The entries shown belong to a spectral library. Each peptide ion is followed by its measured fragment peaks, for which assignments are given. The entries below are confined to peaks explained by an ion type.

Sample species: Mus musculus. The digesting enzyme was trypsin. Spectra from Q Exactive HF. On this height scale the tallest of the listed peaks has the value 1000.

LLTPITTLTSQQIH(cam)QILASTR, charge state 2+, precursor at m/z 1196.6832
<peaks>
175.12(62) (y(1))
183.15(139) (int. PI-CO)
199.18(114) (a(2))
211.14(96) (int. PI)
215.14(55) (int. LT)
227.18(133) (b(2))
294.18(151) (int. LTP-H2O)
312.19(173) (int. LTP)
328.22(53) (b(3))
363.20(146) (y(3))
413.24(87) (int. TPIT)
434.24(231) (y(4))
526.32(68) (int. PITTL)
547.32(279) (y(5))
660.40(219) (y(6))
788.46(334) (y(7))
982.54(727) (y(8))
1033.07(61) (y(18)++)
1083.60(99) (y(19)++)
1095.63(275) (y(9))
1223.69(360) (y(10))
1351.74(144) (y(11))
1421.75(85) (y(12)-NH3)
1438.78(674) (y(12))
1522.79(56) (y(13)-NH3)
1539.83(1000) (y(13))
1652.91(413) (y(14))
1753.96(304) (y(15))
1837.99(66) (y(16)-NH3)
1855.00(402) (y(16))
2065.14(849) (y(18))
</peaks>
Match probability: 90%

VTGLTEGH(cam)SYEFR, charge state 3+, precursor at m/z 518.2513
<peaks>
120.08(1000) (imm. F)
173.13(166) (a(2))
175.12(153) (y(1))
201.12(92) (b(2))
322.19(207) (y(2))
701.33(299) (y(5))
895.41(177) (y(6))
952.43(393) (y(7))
1081.46(151) (y(8))
1182.51(244) (y(9))
</peaks>
Match probability: 90%